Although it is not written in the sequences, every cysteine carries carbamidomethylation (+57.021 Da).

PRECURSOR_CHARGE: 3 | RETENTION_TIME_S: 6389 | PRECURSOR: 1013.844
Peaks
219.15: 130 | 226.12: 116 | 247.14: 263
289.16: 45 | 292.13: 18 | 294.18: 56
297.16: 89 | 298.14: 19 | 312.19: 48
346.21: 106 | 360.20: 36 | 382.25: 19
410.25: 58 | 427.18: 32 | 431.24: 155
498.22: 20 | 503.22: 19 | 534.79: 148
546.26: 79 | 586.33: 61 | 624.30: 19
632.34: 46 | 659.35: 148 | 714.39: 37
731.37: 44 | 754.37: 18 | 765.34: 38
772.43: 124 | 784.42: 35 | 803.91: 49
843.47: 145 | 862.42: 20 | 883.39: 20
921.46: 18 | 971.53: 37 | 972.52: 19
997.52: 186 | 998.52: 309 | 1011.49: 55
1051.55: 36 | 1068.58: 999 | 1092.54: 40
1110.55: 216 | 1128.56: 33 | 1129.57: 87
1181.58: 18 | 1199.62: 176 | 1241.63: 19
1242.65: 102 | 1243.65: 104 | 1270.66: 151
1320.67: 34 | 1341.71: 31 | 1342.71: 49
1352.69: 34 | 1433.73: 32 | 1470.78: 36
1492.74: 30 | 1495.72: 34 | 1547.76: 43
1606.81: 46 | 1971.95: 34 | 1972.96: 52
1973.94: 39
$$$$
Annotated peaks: 289.16 [y(3)] | 360.20 [y(4)] | 431.24 [y(5)] | 546.26 [y(6)] | 659.35 [y(7)] | 772.43 [y(8)] | 843.47 [y(9)] | 971.53 [y(10)] | 1068.58 [y(11)] | 534.79 [y(11)^2] | 1199.62 [y(12)] | 1270.66 [y(13)] | 1433.73 [y(14)] | 1547.76 [y(16)] | 247.14 [b(2)] | 346.21 [b(3)] | 624.30 [b(5)] | 883.39 [b(8)] | 1011.49 [b(9)] | 1110.55 [b(10)] | 1320.67 [b(12)] | 1606.81 [b(16)] | 803.91 [b(16)^2] | 1971.95 [b(19)] | 1051.55 [y(11)-NH3] | 1092.54 [b(10)-H2O] | 219.15 [a(2)] | 226.12 [internal PQ] | 292.13 [internal GYA] | 294.18 [internal PLT-H2O] | 297.16 [internal PQA] | 312.19 [internal PLT] | 1972.96 [b(19)+i]
Match: VFVYDSGDKVPLTAGGYAMPQAIIDAAGGR, probability 99%
Modifications: none
Elemental formula: C136H211N35O42S
Calculated monoisotopic mass: 3038.5172 Da
Intensity explained: 70%
Cleavages seen: 20 of 29
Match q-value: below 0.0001
From protein: Periplasmic binding protein (Pden_4829, A1BBJ6)
Residues: 200-229

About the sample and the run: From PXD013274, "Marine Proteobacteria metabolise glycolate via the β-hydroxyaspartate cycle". The material is from Paracoccus denitrificans PD1222. Sample details: strain: PD1222; material: cells; time: mid-exponential phase; extract: SDS lysate, tryptic peptides (SP3). The protease here was trypsin. Instrument used: Q Exactive.